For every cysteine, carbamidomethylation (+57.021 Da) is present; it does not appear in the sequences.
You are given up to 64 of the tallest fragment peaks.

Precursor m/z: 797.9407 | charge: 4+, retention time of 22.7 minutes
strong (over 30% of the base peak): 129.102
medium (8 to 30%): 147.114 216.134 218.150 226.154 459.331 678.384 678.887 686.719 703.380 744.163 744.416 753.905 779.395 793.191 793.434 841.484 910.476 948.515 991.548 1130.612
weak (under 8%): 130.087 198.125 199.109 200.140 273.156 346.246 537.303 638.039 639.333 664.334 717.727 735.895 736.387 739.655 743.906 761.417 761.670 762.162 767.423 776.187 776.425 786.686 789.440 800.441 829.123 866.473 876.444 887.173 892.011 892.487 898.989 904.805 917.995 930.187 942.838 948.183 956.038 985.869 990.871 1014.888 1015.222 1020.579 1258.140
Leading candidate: SKGQESFKKQEKTPKTPKGPSSVEDIKAK isolated at M+1 [good]
Modifications: none | Intensity explained: 78% | Backbone bonds with an ion: 15 of 28 | Protein match: Nucleophosmin (NPM1, P06748) | Protein positions: 222-250 | Protein's organism: Homo sapiens | Residues whose order the peaks leave open: S1-K2, Q4-Q10, P14-K15, P17-K18, P20-V23, E24-D25
Annotation: y1 = 147.114, y2 = 218.150, y3 = 346.246, y4 = 459.331, y10 2+ = 537.303, y11 = 1130.612, y13 2+ = 678.384, y16 2+ = 841.484, y17 2+ = 892.011, y18 2+ = 956.038, y19 2+ = 1020.579, y27 3+ = 991.548, y27 4+ = 743.906, b2 = 216.134, b3 = 273.156, b11 2+ = 639.333, b12 2+ = 703.380, b13 2+ = 753.905, b15 2+ = 866.473, b18 3+ = 686.719, b23 3+ = 829.123, b25 3+ = 910.476, b26 3+ = 948.183, b27 3+ = 990.871, y1-H2O = 129.102, y1-NH3 = 130.087, y2-H2O = 200.140, b2-H2O = 198.125, b2-NH3 = 199.109, p-H2O 4+ = 793.191, p-NH3 4+ = 793.434, internal PK = 226.154, y13 2+ iso1 = 678.887, y27 4+ iso1 = 744.163, y27 4+ iso2 = 744.416, b26 3+ iso1 = 948.515

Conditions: The sample comes from Homo sapiens. The sample: material: cell lysate; method: SILAC, Q Exactive; silac pair: MCF-10A vs MCF-7. Cleaved with trypsin. Fragmented using HCD.